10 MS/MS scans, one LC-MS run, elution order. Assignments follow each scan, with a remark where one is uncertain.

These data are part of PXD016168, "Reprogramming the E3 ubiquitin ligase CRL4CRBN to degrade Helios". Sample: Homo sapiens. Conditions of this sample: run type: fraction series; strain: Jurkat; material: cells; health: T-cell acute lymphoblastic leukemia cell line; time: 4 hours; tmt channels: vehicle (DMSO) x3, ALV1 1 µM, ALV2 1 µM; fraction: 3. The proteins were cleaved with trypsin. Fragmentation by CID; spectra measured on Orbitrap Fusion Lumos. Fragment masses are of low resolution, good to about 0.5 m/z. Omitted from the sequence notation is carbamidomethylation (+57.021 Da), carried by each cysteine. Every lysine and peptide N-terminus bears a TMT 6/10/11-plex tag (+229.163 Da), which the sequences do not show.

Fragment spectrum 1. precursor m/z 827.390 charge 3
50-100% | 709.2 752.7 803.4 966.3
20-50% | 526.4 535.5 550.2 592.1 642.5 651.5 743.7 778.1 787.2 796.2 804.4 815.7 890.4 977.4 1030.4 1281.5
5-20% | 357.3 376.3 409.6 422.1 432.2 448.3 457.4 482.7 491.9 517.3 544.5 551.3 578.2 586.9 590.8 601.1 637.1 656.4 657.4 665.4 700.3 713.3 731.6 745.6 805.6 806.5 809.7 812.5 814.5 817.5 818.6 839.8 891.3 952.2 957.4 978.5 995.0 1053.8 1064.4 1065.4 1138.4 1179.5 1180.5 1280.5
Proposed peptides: none found

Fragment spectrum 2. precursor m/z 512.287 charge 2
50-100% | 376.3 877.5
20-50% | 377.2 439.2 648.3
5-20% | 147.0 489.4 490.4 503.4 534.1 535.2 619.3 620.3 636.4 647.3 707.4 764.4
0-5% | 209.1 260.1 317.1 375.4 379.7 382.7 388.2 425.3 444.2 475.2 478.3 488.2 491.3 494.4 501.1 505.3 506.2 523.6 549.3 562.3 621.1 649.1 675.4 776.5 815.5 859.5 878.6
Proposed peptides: unidentified

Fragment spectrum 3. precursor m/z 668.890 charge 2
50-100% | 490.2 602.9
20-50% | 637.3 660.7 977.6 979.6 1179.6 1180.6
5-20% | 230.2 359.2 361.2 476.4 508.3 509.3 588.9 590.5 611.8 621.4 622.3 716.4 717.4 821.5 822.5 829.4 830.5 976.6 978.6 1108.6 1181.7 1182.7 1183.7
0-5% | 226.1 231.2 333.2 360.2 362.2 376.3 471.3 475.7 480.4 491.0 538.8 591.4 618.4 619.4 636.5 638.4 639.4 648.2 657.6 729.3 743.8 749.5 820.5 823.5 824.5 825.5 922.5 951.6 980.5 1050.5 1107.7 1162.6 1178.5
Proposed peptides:
1. MFLKPQD (prob. 85%)
PTMs: only the fixed ones | Molecular formula: C56[13C]8H103N11[15N]2O15S | Monoisotopic mass: 1335.7626 Da | Matched intensity: 38% | Protein's organism: Homo sapiens
Ions assigned: 490.2 b2-H2O+ | 602.9 b6++ | 361.2 b1+ | 978.6 b4+ | 716.4 y4+ | 359.2 y3+ | 508.3 b2+ | 621.4 b3+ | 976.6 y6+ | 829.4 y5+ | 333.2 a1+ | 480.4 a2+

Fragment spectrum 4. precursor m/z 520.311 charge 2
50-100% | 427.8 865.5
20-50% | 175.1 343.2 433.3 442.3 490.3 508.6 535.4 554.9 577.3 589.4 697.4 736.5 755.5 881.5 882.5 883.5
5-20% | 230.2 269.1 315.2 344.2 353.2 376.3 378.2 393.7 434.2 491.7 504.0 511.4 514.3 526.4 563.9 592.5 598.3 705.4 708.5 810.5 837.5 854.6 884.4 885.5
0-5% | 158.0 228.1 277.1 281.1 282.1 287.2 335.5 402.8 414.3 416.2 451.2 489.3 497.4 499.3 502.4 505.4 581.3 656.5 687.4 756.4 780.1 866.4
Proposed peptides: no peptide assigned

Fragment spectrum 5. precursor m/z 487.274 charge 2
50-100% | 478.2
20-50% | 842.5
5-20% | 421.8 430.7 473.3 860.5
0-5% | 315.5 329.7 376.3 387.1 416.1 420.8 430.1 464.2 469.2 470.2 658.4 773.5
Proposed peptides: unidentified

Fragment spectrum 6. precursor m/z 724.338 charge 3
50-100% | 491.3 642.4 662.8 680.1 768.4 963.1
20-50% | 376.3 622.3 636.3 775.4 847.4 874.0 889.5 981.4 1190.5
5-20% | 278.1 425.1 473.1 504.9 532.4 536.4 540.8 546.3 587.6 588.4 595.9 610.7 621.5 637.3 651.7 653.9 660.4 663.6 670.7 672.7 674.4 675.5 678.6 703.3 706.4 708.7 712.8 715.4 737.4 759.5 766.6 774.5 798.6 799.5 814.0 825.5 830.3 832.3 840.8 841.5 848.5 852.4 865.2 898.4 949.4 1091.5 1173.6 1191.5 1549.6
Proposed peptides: no peptide assigned

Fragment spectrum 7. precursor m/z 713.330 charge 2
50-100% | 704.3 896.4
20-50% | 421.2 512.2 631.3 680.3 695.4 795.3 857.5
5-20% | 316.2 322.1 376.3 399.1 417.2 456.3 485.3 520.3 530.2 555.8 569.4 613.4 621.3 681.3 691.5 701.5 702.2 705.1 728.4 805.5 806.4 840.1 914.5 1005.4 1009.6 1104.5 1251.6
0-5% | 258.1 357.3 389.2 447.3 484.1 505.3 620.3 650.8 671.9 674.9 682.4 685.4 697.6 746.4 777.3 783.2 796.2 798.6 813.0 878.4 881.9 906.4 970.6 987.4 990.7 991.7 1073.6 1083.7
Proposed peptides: no reliable match

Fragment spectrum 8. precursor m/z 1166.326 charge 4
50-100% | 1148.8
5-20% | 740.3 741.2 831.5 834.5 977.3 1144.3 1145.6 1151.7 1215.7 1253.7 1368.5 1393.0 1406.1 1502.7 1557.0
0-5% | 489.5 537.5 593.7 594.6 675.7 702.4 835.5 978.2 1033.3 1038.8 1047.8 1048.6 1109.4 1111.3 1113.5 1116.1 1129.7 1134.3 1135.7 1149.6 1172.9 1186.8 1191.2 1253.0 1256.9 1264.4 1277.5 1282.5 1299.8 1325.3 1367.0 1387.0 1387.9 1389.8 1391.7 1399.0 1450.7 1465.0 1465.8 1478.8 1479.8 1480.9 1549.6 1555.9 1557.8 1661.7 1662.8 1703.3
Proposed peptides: no reliable match

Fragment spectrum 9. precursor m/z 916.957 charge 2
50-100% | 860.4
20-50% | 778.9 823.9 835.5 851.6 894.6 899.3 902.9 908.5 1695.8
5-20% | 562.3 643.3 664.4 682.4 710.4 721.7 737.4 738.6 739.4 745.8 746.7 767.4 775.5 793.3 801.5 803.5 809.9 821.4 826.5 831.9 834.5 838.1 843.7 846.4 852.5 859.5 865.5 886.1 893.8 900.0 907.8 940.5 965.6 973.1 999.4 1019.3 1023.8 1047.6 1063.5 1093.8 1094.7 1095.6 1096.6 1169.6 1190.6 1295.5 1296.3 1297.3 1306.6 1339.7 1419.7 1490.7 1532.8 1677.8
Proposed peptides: unknown

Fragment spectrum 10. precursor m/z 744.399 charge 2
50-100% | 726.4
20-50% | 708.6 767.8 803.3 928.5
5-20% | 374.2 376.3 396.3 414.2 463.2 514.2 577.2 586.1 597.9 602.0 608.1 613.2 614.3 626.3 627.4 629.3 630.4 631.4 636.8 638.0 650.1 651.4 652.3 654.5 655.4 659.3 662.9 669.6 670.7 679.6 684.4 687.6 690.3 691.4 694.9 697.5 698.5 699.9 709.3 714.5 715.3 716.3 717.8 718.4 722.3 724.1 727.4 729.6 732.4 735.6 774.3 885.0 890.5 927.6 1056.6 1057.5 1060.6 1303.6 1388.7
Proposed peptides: no peptide assigned